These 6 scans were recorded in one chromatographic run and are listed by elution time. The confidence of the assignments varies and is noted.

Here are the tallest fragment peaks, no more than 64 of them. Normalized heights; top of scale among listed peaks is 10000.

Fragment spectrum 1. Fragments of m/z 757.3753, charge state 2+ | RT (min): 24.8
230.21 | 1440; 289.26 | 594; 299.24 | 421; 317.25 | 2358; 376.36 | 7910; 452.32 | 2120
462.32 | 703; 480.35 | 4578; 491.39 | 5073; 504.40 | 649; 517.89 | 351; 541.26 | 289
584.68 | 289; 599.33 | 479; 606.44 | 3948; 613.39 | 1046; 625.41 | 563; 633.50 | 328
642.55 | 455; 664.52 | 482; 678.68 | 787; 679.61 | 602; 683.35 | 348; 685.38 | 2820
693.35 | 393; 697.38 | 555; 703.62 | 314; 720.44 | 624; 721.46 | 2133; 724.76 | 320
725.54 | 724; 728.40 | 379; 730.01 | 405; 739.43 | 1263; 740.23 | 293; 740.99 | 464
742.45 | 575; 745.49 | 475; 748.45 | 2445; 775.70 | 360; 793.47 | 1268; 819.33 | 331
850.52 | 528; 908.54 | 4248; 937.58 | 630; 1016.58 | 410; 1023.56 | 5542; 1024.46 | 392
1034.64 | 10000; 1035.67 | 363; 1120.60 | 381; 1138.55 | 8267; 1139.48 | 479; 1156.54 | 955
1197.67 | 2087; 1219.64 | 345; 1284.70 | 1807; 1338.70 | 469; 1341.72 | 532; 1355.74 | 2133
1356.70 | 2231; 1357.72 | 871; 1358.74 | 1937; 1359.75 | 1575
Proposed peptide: (tmt)-SYPSEDDDK(tmt)
Conf.: high
Mass error: +0.7 ppm
Source protein: Chromobox protein homolog 1 (CBX1, P83916)
Organism: Homo sapiens
Residues whose order the peaks leave open: none
Peak identities: 289.26 a1; 317.25 b1; 376.36 y1; 452.32 a2; 462.32 b2-H2O; 480.35 b2; 491.39 y2; 517.89 y7^2; 599.33 y8^2; 606.44 y3; 664.52 b4; 721.46 y4; 748.45 parent-H2O^2; 793.47 b5; 850.52 y5; 908.54 b6; 937.58 y6; 1016.58 y7-H2O; 1023.56 b7; 1024.46 b7 M+1; 1034.64 y7; 1035.67 y7 M+1; 1120.60 b8-H2O; 1138.55 b8; 1139.48 b8 M+1; 1197.67 y8

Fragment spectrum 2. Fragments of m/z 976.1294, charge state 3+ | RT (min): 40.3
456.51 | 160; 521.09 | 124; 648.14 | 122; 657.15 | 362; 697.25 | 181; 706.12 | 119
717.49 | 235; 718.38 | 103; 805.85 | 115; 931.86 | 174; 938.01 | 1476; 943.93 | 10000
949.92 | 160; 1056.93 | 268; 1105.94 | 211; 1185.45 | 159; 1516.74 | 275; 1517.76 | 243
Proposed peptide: (tmt)-AAK(tmt)LS(ph)EGSQPAEEEEDQETPSR
Conf.: low
Next best: (tmt)-AAK(tmt)LSEGS(ph)QPAEEEEDQETPSR (very low)
Positional isomers that this scan does not fully resolve.
Source protein: Apoptotic chromatin condensation inducer in the nucleus (ACIN1, Q9UKV3)
Organism: Homo sapiens
Peak identities (first sequence): 657.15 b9-H3PO4^2; 717.49 y6; 718.38 y6 M+1; 943.93 parent-H3PO4^3; 1056.93 b16-H3PO4^2; 1105.94 b16^2; 1516.74 y13; 1517.76 y13 M+1

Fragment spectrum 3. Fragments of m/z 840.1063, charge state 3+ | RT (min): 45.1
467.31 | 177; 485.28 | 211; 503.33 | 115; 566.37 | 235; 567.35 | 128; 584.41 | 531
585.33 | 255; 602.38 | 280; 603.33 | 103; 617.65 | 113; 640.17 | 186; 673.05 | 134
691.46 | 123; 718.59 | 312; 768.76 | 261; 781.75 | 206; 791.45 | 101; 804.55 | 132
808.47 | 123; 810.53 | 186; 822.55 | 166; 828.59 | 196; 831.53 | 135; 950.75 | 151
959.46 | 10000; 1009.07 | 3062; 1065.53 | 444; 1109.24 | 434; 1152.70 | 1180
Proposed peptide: SQSSIVPEEEQAANK(tmt)GEEK(tmt)
Conf.: fairly high
Mass error: +0.3 ppm
Source protein: SWI/SNF-related matrix-associated actin-dependent regulator of chromatin subfamily E member 1 (SMARCE1, Q969G3)
Organism: Homo sapiens
Residues whose order the peaks leave open: S1-Q2, I5-V6, P7-E9, E10-K19
Peak identities: 485.28 b5-H2O; 584.41 b6-H2O; 602.38 b6; 603.33 b6 M+1; 768.76 y17^3; 781.75 y10^2; 959.46 y13^2; 1065.53 y15^2

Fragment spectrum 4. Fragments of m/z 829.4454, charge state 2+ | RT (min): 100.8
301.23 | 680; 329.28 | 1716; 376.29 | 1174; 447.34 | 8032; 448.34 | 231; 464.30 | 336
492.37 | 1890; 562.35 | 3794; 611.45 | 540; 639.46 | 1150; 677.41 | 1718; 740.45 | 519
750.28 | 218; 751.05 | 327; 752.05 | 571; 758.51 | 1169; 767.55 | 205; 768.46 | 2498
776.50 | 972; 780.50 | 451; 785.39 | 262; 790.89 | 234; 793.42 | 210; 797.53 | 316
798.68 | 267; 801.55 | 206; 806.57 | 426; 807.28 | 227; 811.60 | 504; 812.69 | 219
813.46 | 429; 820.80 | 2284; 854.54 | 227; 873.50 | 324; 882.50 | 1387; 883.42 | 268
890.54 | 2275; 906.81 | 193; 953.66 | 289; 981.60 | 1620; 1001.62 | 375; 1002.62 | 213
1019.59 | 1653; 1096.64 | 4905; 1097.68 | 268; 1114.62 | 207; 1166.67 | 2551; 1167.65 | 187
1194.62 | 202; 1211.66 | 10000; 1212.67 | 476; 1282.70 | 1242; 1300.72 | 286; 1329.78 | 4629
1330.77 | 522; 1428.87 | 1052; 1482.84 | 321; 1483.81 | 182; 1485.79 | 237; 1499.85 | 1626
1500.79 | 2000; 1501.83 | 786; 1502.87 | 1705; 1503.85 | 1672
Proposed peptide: (tmt)-VYFENVDDAK(tmt)
Conf.: high
Mass error: -0.1 ppm
Source protein: Transformer-2 protein homolog beta (TRA2B, P62995)
Organism: Homo sapiens
Residues whose order the peaks leave open: none
Peak identities: 301.23 a1; 329.28 b1; 376.29 y1; 447.34 y2; 448.34 y2 M+1; 464.30 a2; 492.37 b2; 562.35 y3; 611.45 a3; 639.46 b3; 677.41 y4; 740.45 a4; 758.51 y5-H2O; 768.46 b4; 776.50 y5; 820.80 parent-H2O^2; 854.54 a5; 873.50 y6-NH3; 882.50 b5; 883.42 b5 M+1; 890.54 y6; 953.66 a6; 981.60 b6; 1001.62 y7-H2O; 1019.59 y7; 1096.64 b7; 1097.68 b7 M+1; 1166.67 y8; 1167.65 y8 M+1; 1194.62 b8-NH3; 1211.66 b8; 1212.67 b8 M+1; 1282.70 b9; 1329.78 y9; 1330.77 y9 M+1

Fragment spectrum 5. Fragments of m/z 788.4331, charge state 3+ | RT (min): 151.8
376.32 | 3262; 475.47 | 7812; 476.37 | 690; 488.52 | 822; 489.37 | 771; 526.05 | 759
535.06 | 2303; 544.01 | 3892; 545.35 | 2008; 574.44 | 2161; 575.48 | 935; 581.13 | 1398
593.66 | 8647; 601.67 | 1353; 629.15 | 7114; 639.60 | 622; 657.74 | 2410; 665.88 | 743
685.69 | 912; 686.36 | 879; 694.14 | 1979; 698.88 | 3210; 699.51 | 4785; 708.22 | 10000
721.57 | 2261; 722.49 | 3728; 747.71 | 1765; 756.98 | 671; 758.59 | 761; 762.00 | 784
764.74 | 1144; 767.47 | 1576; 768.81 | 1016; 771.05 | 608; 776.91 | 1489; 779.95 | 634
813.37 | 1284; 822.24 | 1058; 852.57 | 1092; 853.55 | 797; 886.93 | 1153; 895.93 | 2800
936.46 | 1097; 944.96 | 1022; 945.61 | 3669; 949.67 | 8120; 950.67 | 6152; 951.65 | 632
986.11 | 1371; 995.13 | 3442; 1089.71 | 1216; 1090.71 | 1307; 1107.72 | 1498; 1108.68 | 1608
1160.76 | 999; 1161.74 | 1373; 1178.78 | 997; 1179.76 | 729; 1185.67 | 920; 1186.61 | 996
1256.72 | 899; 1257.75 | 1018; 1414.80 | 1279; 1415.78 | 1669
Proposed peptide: (tmt)-HVFEESQVAGTPMFVVK(tmt)
Conf.: high
Mass error: +0.6 ppm
Source protein: Elongation factor 2 (EEF2, P13639)
Organism: Homo sapiens
Residues whose order the peaks leave open: H1-Q7
Peak identities: 376.32 y1; 475.47 y2; 476.37 y2 M+1; 526.05 y7^2; 544.01 b7^2; 545.35 y8-H2O^2; 574.44 y3; 575.48 y3 M+1; 581.13 y9-H2O^2; 593.66 b8^2; 629.15 b9^2; 639.60 y10^2; 657.74 b10^2; 698.88 b11-H2O^2; 708.22 b11^2; 721.57 y4; 822.24 b13^2; 852.57 y5; 895.93 b14^2; 944.96 b15^2; 949.67 y6; 950.67 y6 M+1; 1089.71 y8-H2O; 1090.71 y8-NH3; 1107.72 y8; 1160.76 y9-H2O; 1161.74 y9-NH3; 1178.78 y9; 1179.76 y9 M+1; 1185.67 b8; 1256.72 b9; 1414.80 b11

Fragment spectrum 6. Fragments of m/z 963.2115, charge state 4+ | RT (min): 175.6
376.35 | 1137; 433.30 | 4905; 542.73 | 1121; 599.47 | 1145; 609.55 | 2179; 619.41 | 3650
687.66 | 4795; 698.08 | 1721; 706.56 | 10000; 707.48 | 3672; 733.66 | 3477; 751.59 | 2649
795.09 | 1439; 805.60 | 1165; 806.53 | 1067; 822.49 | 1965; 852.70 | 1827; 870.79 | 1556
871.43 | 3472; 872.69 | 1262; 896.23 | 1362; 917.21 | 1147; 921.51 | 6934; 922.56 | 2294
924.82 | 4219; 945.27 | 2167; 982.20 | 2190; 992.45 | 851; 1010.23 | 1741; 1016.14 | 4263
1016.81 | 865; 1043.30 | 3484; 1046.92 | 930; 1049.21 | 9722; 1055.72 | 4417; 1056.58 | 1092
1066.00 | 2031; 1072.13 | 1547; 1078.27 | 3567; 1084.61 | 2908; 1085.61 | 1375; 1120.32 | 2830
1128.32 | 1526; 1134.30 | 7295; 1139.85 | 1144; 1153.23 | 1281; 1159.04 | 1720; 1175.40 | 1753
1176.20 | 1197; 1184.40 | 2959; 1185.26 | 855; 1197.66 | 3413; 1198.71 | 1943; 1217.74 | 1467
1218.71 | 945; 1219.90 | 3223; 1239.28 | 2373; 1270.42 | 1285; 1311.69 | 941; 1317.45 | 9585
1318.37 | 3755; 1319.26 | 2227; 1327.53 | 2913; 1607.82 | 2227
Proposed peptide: (tmt)-N(deam)GADYAVYINTAQEFDGSDSGARPDEAVSWGK(tmt)
Conf.: fairly high
Mass error: -0.1 ppm
Source protein: Deoxyhypusine synthase (DHPS, P49366)
Organism: Homo sapiens
Residues whose order the peaks leave open: N1-A6, S20-A22, P24-A27
Peak identities: 376.35 y1; 433.30 y2; 599.47 b9^2; 609.55 y9^2; 619.41 y3; 687.66 y10^2; 706.56 y4; 707.48 y4 M+1; 751.59 y12^2 or b5; 795.09 y13^2; 805.60 y5; 822.49 b6; 852.70 y14^2; 896.23 y15^2; 921.51 b7; 922.56 b7 M+1; 924.82 y16^2; 982.20 y17^2; 1010.23 y26^3; 1055.72 y18^2; 1084.61 b8; 1085.61 b8 M+1; 1120.32 y19^2; 1175.40 b20^2 or y20-H2O^2; 1184.40 y20^2; 1197.66 b9; 1198.71 b9 M+1; 1217.74 y9; 1218.71 y9 M+1; 1219.90 y21^2; 1239.28 b22^2; 1270.42 y22^2; 1311.69 b10; 1317.45 b23^2; 1327.53 y23^2

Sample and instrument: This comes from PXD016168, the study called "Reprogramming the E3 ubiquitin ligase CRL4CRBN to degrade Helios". The specimen is from Homo sapiens. Recorded for this sample: run type: fraction series; strain: Jurkat; material: cells; health: T-cell acute lymphoblastic leukemia cell line; time: 4 hours; tmt channels: vehicle (DMSO) x3, ALV1 1 µM, ALV2 1 µM; fraction: 21. Digestion protease: trypsin. Fragment spectra were generated by CID and measured on Orbitrap Fusion Lumos. Fragment tolerance: 0.5 m/z.